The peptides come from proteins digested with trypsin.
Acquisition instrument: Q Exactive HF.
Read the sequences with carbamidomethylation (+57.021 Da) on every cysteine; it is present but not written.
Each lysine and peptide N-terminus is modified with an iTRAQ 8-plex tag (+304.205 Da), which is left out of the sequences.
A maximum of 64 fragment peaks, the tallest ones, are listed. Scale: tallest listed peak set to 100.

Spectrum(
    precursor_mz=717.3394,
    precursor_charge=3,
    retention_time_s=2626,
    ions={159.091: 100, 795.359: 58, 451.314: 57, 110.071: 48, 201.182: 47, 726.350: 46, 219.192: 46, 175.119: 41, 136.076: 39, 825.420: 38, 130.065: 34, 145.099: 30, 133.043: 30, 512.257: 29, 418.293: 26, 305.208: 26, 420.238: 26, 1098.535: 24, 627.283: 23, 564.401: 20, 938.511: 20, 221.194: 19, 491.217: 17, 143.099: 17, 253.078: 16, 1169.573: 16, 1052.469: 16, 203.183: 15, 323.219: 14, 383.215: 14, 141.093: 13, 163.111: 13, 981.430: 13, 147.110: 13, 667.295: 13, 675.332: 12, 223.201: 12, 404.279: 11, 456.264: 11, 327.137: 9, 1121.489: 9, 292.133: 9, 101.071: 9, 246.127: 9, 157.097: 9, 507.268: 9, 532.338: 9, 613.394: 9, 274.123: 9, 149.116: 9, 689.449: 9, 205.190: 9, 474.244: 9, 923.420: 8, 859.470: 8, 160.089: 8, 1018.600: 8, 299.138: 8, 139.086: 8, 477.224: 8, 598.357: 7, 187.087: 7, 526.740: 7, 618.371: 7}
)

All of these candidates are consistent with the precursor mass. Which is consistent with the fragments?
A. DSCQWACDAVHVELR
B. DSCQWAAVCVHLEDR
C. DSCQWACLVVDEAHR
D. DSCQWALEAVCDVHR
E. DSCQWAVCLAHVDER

The answer is C. Matched b and y ion counts: 10 for A, 9 for B, 15 for C, 9 for D and 10 for E.

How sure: 0.99
Assigned peaks:
y1: 175.119
y3: 383.215
y4: 512.257
y5: 627.283
y6: 726.350
y7: 825.420
y8: 938.511
y9: 1098.535
y10: 1169.573
b1: 420.238
b2: 507.268
b3: 667.295
b4: 795.359
b5: 981.430
b6: 1052.469
int CL-CO: 246.127
int CL: 274.123
immonium Q: 101.071
immonium H: 110.071
immonium C(cam): 133.043
immonium W: 159.091